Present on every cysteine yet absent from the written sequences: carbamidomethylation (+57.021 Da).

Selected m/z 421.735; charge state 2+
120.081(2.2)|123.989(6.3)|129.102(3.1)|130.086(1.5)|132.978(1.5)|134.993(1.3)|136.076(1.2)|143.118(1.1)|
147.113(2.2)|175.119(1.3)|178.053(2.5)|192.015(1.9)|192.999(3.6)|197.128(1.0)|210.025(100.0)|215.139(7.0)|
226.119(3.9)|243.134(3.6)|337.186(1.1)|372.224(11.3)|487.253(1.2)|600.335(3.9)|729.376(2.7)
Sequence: LEIDPQK
Est. probability: 99%
Could also be: none
Elemental formula: C37H63N9O13
Theoretical neutral mass: 841.4545 Da
Matched intensity: 22%
Bond coverage: 5 of 6
Protein match: Acetyl-CoA acetyltransferase, mitochondrial (ACAT1, P24752)
Taxon: Homo sapiens
Cleavage: one end was not made by the enzyme
Fragment annotation: y1 at 147.113, y3 at 372.224, y4 at 487.253, y5 at 600.335, y6 at 729.376, b2 at 243.134, y1-H2O at 129.102, y1-NH3 at 130.086, a2 at 215.139

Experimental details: Organism: Homo sapiens. Conditions of this sample: material: oocyte (single cell); time: metaphase II; treatment: in vivo maturation. The proteins had been digested by trypsin. These are HCD spectra acquired on Q Exactive HF.